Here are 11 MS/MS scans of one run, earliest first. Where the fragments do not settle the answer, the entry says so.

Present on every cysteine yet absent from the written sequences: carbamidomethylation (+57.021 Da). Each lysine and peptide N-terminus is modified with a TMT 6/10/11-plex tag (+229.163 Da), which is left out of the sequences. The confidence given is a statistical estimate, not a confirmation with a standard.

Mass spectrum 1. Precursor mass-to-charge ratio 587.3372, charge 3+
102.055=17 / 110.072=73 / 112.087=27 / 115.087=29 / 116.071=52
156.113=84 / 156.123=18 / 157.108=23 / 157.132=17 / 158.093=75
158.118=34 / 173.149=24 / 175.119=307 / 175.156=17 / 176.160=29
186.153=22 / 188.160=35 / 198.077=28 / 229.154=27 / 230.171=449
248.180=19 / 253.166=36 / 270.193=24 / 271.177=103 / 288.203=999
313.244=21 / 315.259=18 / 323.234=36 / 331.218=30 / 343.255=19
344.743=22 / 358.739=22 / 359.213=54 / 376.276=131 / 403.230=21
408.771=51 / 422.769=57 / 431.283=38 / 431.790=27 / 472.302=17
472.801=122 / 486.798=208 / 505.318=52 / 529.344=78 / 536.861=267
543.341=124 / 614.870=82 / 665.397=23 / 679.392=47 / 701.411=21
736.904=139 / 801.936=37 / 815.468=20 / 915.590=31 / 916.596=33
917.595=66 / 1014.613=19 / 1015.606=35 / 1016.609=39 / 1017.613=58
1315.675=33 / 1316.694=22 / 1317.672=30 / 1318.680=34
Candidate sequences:
* EKQQLE(+14.02)EDLR | 0.80
* EKQQLEE(+14.02)DLR | 0.05
Source protein: Voltage-dependent L-type calcium channel subunit alpha-1S (Cacna1s, Q02789)
Ion assignments (best match): imm E at 102.055, imm R-NH3 at 112.087, y1-H2O at 157.108, y1-NH3 at 158.093, y1 at 175.119, intact tag at 230.171, y2-H2O at 270.193, y2-NH3 at 271.177, y2 at 288.203, a1 at 331.218, b2++ at 358.739, b1 at 359.213, y3 at 403.230, b3++ at 422.769, b4++ at 486.798, b5++ at 543.341, b6++ at 614.870, b7++ at 679.392, b8++ at 736.904

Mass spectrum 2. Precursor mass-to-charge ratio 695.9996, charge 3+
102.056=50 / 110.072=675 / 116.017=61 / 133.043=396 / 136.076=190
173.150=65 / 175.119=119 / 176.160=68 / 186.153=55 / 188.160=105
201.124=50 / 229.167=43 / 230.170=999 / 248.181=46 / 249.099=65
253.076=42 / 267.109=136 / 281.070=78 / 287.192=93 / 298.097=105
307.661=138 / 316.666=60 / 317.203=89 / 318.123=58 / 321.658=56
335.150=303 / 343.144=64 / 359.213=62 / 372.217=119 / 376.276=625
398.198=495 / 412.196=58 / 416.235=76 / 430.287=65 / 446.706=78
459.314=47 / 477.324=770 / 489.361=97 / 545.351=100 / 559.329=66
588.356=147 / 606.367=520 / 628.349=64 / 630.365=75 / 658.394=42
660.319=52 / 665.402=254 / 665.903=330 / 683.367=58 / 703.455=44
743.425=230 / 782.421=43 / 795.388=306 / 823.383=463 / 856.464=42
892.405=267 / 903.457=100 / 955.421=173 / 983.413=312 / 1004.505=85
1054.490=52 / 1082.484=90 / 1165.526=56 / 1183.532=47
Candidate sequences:
* GED(-18.01)FYCVTCHETK | 0.85
Monoisotopic mass: 2084.9701 Da | Backbone bonds with an ion: 11 of 12 | Source protein: Four and a half LIM domains protein 1 (Fhl1, P97447)
Ion assignments: imm E at 102.056, imm H at 110.072, imm C(cam) at 133.043, imm Y at 136.076, int(VT) at 201.124, intact tag at 230.170, int(HE-H2O) at 249.099, int(HE) at 267.109, b1 at 287.192, int(CH) at 298.097, y4++ at 372.217, y1 at 376.276, b2 at 416.235, y2-H2O at 459.314, y2 at 477.324, y3-H2O at 588.356, y3 at 606.367, b4 at 660.319, y4 at 743.425, a5 at 795.388, b5 at 823.383, y5 at 903.457, a6 at 955.421, b6 at 983.413, y6 at 1004.505, a7 at 1054.490, b7 at 1082.484, b8-H2O at 1165.526, b8 at 1183.532

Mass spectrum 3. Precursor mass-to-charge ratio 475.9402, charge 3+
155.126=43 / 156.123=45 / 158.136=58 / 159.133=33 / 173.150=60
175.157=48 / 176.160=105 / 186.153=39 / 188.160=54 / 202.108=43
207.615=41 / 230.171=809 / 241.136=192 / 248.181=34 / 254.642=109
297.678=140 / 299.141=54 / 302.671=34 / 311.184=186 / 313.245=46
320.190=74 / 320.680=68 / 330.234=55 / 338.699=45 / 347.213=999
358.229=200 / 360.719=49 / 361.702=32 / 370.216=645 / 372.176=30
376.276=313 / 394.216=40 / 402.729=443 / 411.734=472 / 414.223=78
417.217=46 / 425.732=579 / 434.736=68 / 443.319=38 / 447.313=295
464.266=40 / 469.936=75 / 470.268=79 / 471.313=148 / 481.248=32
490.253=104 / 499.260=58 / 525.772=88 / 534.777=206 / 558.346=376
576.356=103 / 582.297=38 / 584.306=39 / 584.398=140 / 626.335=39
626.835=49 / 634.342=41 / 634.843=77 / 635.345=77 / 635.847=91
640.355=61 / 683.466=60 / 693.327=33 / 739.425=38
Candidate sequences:
* QIIVEEAK, carrying a calcium ion in place of two protons (+37.947 Da) at an undetermined site | 0.90
Source protein: Cofilin-2 (Cfl2, P45591)
Ion assignments: intact tag at 230.171, a1 at 330.234, b1 at 358.229, y4++ at 372.176, y1 at 376.276, a2 at 443.319, y2 at 447.313, prec-H2O+++ at 469.936, prec-NH3+++ at 470.268, b2 at 471.313, y3-H2O at 558.346, y3 at 576.356, b3 at 584.398, b4 at 683.466

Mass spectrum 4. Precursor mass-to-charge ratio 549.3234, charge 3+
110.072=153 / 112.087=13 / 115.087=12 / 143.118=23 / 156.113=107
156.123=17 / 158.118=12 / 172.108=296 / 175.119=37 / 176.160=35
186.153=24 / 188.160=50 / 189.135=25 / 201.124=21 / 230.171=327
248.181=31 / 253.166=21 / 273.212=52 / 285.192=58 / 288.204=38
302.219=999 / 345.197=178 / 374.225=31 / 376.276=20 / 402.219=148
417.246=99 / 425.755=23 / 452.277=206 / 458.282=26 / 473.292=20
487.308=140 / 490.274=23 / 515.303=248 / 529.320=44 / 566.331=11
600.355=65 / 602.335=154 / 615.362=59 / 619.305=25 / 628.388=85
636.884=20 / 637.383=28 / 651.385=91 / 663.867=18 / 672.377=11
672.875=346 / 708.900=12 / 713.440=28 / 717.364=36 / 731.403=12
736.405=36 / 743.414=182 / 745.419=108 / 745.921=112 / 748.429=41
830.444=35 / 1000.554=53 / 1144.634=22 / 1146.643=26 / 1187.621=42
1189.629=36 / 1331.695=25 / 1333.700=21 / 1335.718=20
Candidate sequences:
* DGIIDKEDLR(+14.02) | 0.90
Monoisotopic mass: 1644.9452 Da | Backbone bonds with an ion: 8 of 9
Ion assignments: y1-NH3 at 172.108, y1 at 189.135, intact tag at 230.171, y2-NH3 at 285.192, y2 at 302.219, b1 at 345.197, a2 at 374.225, b2 at 402.219, y3 at 417.246, y5++ at 452.277, int(DK) at 473.292, a3 at 487.308, b3 at 515.303, y7++ at 566.331, int(DKE) at 602.335, b7++ at 615.362, b4 at 628.388, y9++ at 651.385, b8-H2O++ at 663.867, b8++ at 672.875, int(DKED) at 717.364, b5 at 743.414, y6-H2O at 1000.554

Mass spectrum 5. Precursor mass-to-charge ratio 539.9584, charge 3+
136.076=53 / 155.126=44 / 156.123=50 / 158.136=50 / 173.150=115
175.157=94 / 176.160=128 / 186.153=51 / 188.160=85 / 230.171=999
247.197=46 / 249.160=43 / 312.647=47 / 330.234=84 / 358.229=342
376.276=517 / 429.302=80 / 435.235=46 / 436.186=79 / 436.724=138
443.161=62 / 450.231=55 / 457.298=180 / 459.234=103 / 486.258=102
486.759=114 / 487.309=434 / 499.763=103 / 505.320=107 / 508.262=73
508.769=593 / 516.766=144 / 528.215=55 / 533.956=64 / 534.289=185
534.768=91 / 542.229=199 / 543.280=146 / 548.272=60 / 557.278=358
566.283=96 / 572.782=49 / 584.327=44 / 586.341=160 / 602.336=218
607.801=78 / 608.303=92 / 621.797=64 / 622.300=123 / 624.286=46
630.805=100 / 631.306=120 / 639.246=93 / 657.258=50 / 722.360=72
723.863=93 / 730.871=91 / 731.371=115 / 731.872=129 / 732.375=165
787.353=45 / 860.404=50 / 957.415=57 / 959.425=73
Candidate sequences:
* QVEYLVNEK plus a calcium ion in place of two protons (+37.947 Da), site not determined | 0.90
Source protein: Aspartate aminotransferase, cytoplasmic (Got1, P05201)
Ion assignments: imm Y at 136.076, intact tag at 230.171, a1 at 330.234, b1 at 358.229, y1 at 376.276, a2 at 429.302, b2 at 457.298, y2-H2O at 487.309, y2 at 505.320, prec-H2O+++ at 533.956, y3-NH3 at 602.336, b3 at 624.286, b4 at 787.353

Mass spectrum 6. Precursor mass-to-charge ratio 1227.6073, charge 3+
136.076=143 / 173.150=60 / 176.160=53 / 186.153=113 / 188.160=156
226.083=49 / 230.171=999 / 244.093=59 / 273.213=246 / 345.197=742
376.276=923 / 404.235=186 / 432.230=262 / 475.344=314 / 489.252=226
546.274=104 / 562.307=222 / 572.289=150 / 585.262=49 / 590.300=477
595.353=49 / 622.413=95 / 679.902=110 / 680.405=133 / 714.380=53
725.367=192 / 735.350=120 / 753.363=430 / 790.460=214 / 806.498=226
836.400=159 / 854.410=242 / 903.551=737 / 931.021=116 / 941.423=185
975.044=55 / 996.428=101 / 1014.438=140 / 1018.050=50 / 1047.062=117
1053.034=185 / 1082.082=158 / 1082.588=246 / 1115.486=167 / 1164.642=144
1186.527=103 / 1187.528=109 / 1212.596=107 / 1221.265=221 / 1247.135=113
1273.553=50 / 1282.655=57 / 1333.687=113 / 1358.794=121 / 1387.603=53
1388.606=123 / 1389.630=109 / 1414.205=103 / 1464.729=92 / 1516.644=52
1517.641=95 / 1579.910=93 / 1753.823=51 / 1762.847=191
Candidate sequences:
* DSGTYTCTASNEAGSSSSSAAVAVREPPSFVK at M+2 | 0.99
Monoisotopic mass: 3677.7885 Da | Backbone bonds with an ion: 20 of 31 | Source protein: Titin (Ttn, A2ASS6)
Ion assignments: imm Y at 136.076, int(NE-H2O) at 226.083, intact tag at 230.171, int(NE) at 244.093, b1 at 345.197, y1 at 376.276, a2 at 404.235, b2 at 432.230, y2 at 475.344, b3 at 489.252, a4 at 562.307, b4-H2O at 572.289, b4 at 590.300, y3 at 622.413, y10++ at 679.902, y10++ M+1 at 680.405, a5 at 725.367, b5-H2O at 735.350, b5 at 753.363, y5 at 806.498, b6-H2O at 836.400, b6 at 854.410, y6 at 903.551, y16++ at 931.021, b7-H2O at 996.428, b7 at 1014.438, y18++ at 1018.050, y20++ at 1082.082, y20++ M+1 at 1082.588, b8 at 1115.486, b9 at 1186.527, b9 M+1 at 1187.528, prec-NH3+++ at 1221.265, y23++ at 1247.135, b10 at 1273.553, y24++ at 1282.655, y10 at 1358.794, b11 at 1387.603, b11 M+1 at 1388.606, b12 at 1516.644, b12 M+1 at 1517.641

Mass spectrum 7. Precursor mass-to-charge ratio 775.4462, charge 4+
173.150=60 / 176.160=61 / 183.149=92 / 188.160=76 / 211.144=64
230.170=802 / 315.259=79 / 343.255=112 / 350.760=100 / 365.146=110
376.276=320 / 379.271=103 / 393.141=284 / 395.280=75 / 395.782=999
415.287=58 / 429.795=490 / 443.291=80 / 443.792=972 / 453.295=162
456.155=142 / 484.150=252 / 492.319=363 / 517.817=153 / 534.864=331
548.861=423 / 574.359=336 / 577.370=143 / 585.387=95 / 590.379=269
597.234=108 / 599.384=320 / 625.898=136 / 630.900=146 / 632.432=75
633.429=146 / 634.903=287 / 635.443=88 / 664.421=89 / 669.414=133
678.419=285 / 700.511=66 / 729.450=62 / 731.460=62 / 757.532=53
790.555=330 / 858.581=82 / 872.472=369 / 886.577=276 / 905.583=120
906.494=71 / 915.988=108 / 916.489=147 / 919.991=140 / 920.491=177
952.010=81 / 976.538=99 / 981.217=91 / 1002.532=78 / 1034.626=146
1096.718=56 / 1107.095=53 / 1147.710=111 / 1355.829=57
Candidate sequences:
* LKGEPLTASPD(-18.01)CEIIEDGKK | 0.75
* LKGEPLTASPDCE(-18.01)IIEDGKK | 0.15
Source protein: Titin (Ttn, A2ASS6)
Ion assignments (best match): int(PL-CO) at 183.149, int(PL) at 211.144, intact tag at 230.170, a1 at 315.259, b1 at 343.255, b2++ at 350.760, y1 at 376.276, b3++ at 379.271, y3++ at 395.782, int(KG) at 415.287, b4++ at 443.792, y4++ at 453.295, int(PD(-18.01)CE) at 484.150, b5++ at 492.319, y5++ at 517.817, b6++ at 548.861, y6++ at 574.359, b7-H2O++ at 590.379, int(PD(-18.01)CEI) at 597.234, b7++ at 599.384, b8-H2O++ at 625.898, y7++ at 630.900, b8++ at 634.903, b9-H2O++ at 669.414, b9++ at 678.419, b2 at 700.511, b3 at 757.532, y3 at 790.555, a4 at 858.581, y11++ at 872.472, b4 at 886.577, y4 at 905.583, y12++ at 915.988, y12++ M+1 at 916.489, b13++ at 919.991, b13++ M+1 at 920.491, b14++ at 976.538, y5 at 1034.626, b6 at 1096.718, y16++ at 1107.095, y6 at 1147.710, b9 at 1355.829

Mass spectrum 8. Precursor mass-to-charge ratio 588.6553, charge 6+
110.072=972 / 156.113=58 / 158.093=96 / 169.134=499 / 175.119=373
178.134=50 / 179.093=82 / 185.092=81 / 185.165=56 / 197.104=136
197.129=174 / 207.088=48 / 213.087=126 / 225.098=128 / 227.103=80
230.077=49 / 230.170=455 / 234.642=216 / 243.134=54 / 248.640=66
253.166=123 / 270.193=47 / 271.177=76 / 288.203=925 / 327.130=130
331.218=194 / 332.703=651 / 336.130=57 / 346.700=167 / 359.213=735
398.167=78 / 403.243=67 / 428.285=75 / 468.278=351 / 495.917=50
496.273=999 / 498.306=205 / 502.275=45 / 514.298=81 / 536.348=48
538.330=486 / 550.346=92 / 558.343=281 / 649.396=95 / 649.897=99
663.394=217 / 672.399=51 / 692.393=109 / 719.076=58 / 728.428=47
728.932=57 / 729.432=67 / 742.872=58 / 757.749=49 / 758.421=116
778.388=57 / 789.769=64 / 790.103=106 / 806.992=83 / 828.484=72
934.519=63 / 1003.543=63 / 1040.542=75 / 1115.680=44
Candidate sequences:
* EHPVIESHPDNALEDLRLDKPFPELR at M+2 | 0.98
Monoisotopic mass: 3523.8829 Da | Backbone bonds with an ion: 16 of 25 | Source protein: NEDD8-activating enzyme E1 regulatory subunit (Nae1, Q8VBW6)
Ion assignments: imm H at 110.072, y1-NH3 at 158.093, int(PV-CO) at 169.134, y1 at 175.119, int(PD-CO) at 185.092, int(SH-CO) at 197.104, int(PV) at 197.129, int(SH-H2O) at 207.088, int(PD) at 213.087, int(SH) at 225.098, int(PE) at 227.103, int(DN) at 230.077, intact tag at 230.170, int(IE) at 243.134, b2++ at 248.640, y2-H2O at 270.193, y2-NH3 at 271.177, y2 at 288.203, int(PDN) at 327.130, a1 at 331.218, b4++ at 346.700, b1 at 359.213, int(PDNA) at 398.167, b5++ at 403.243, a2 at 468.278, b2 at 496.273, int(DLRL) at 498.306, b7-H2O++ at 502.275, y4 at 514.298, y11+++ at 538.330, y7++ at 558.343, y9-H2O++ at 663.394, y9++ at 672.399, b4 at 692.393, y16+++ at 719.076, b11++ at 742.872, y6 at 758.421, b12++ at 778.388, y18+++ at 789.769, y18+++ M+1 at 790.103, y11++ at 806.992, b6 at 934.519, b7-H2O at 1003.543, y7 at 1115.680

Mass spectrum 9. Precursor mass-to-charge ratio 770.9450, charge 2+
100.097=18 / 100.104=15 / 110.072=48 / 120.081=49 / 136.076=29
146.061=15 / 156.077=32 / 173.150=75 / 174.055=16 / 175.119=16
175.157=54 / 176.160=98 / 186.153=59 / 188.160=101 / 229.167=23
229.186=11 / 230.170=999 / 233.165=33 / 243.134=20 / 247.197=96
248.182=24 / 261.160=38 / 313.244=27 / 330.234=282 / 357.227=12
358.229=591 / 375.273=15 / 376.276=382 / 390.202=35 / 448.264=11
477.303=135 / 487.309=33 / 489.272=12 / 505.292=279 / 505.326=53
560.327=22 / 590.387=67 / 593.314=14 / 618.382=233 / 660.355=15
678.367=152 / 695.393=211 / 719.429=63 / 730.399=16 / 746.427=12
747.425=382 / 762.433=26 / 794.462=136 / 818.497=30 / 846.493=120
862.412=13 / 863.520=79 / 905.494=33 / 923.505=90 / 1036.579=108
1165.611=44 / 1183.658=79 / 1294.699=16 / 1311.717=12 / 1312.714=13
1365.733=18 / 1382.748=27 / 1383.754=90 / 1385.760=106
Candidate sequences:
* QFLEVW(+3.99)EK | 0.90
Monoisotopic mass: 1539.8703 Da | Backbone bonds with an ion: 6 of 7 | Source protein: Acylamino-acid-releasing enzyme (Apeh, Q8R146)
Ion assignments: imm F at 120.081, intact tag at 230.170, int(FL-CO) at 233.165, int(LE) at 243.134, int(FL) at 261.160, a1 at 330.234, b1 at 358.229, y1 at 376.276, int(FLE) at 390.202, a2 at 477.303, y2-H2O at 487.309, int(FLEV) at 489.272, b2 at 505.292, a3 at 590.387, b3 at 618.382, y3-NH3 at 678.367, y3 at 695.393, a4 at 719.429, b4-NH3 at 730.399, b4 at 747.425, prec-NH3++ at 762.433, y4 at 794.462, a5 at 818.497, b5 at 846.493, y5-H2O at 905.494, y5 at 923.505, b7 at 1165.611, y7 at 1183.658

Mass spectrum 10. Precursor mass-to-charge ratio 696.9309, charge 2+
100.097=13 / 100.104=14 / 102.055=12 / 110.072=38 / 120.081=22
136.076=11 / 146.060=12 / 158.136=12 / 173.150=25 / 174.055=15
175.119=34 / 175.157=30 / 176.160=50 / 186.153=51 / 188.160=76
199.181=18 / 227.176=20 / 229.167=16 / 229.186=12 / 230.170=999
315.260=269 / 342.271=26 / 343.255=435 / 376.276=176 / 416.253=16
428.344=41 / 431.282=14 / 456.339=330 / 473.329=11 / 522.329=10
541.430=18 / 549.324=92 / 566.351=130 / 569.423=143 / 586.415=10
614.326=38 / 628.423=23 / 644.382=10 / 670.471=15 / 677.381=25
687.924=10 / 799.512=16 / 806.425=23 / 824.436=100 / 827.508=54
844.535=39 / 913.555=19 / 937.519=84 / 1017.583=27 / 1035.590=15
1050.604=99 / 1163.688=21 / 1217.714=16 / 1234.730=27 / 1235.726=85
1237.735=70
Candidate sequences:
* ILIEEW(+3.99)K | 0.90
Monoisotopic mass: 1391.8430 Da | Backbone bonds with an ion: 5 of 6 | Source protein: Glucosidase 2 subunit beta (Prkcsh, O08795)
Ion assignments: imm E at 102.055, int(LI-CO) at 199.181, int(LI) at 227.176, intact tag at 230.170, a1 at 315.260, b1 at 343.255, y1 at 376.276, a2 at 428.344, b2 at 456.339, a3 at 541.430, y2-NH3 at 549.324, y2 at 566.351, b3 at 569.423, y3-H2O at 677.381, prec-H2O++ at 687.924, a5 at 799.512, y4-H2O at 806.425, y4 at 824.436, b5 at 827.508, y5 at 937.519, b6 at 1017.583, y6 at 1050.604

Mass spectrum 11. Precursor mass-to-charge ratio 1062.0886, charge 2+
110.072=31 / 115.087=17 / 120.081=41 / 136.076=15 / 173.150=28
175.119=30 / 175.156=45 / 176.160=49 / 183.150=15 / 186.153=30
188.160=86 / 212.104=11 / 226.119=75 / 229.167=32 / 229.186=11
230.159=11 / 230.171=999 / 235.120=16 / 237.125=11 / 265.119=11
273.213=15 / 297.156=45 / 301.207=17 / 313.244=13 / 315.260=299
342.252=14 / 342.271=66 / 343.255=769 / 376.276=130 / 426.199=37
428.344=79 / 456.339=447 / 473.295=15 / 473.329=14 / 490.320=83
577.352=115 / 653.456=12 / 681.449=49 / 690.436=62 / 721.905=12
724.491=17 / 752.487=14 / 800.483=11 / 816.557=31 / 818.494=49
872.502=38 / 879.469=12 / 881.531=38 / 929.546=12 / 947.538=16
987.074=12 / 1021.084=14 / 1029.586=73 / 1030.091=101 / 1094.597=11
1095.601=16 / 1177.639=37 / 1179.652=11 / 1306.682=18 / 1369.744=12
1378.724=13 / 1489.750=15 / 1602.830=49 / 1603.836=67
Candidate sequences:
* LLPQAEM(+15.99)FEQLSNK at M+1 | 0.99
Monoisotopic mass: 2121.1546 Da | Backbone bonds with an ion: 12 of 13 | Source protein: Microtubule-actin cross-linking factor 1, isoforms 1/2/3/4 (Macf1, Q9QXZ0)
Ion assignments: imm F at 120.081, int(PQ) at 226.119, intact tag at 230.171, int(PQA) at 297.156, a1 at 315.260, b1 at 343.255, y1 at 376.276, int(PQAE) at 426.199, a2 at 428.344, b2 at 456.339, y2-NH3 at 473.295, y2 at 490.320, y3 at 577.352, a4 at 653.456, b4 at 681.449, y4 at 690.436, a5 at 724.491, b5 at 752.487, y5-H2O at 800.483, y5 at 818.494, b6 at 881.531, y6 at 947.538, prec-CH4SO++ at 1029.586, prec-CH4SO++ M+1 at 1030.091, y7 at 1094.597, y7 M+1 at 1095.601, y8-CH4SO at 1177.639, y9-CH4SO at 1306.682, y12-CH4SO at 1602.830, y12-CH4SO M+1 at 1603.836

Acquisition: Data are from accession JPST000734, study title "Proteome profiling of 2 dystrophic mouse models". Source organism: Mus musculus. Experimental condition: strain: C57BL/6 background; material: tibialis anterior muscle; health: mixed: healthy and Duchenne muscular dystrophy models; time: 16 weeks of age; multiplexed genotypes: wild type, mdx, mdx52 (3 mice each); fraction: IEF fraction 57. Proteins were cut into peptides with trypsin. Fragmentation by HCD; spectra measured on Q Exactive.